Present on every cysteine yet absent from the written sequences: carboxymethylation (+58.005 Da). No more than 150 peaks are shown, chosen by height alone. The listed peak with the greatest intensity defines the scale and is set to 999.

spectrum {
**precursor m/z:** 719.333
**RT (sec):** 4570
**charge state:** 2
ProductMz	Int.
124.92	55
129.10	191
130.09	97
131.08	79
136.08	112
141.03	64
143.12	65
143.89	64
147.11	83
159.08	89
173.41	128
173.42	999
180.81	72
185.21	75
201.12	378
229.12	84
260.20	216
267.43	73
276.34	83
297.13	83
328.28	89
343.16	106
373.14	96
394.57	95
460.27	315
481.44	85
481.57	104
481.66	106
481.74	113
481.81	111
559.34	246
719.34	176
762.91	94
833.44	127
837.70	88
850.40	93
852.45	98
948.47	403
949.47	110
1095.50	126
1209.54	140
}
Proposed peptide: DLNM(+15.99)DCIVAEIK [0.99]
Share of listed intensity explained: 44% | Bonds covered: 8 of 11 | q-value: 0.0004 | Protein match: Keratin, type II cuticular Hb3 (KRT83, P78385) | Position in protein: 273-284 | Organism: Homo sapiens | Precursor neutral mass: 1436.651 Da | Order taken from the database: D1-L2, C6-I7, A9-E10
Peak identities: 129.10 (y1-H2O+), 130.09 (y1-NH3+), 147.11 (y1+), 201.12 (a2+), 229.12 (b2+), 260.20 (y2+), 343.16 (b3+), 460.27 (y4+), 559.34 (y5+), 833.44 (y7+), 948.47 (y8+), 949.47 (y8+ iso1), 1095.50 (y9+), 1209.54 (y10+)

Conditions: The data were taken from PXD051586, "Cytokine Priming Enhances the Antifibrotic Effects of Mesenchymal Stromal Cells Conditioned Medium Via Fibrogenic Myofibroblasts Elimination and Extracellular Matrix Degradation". The sample was prepared from Homo sapiens. Digested with trypsin. The mass spectrometer used for acquisition was Orbitrap Fusion.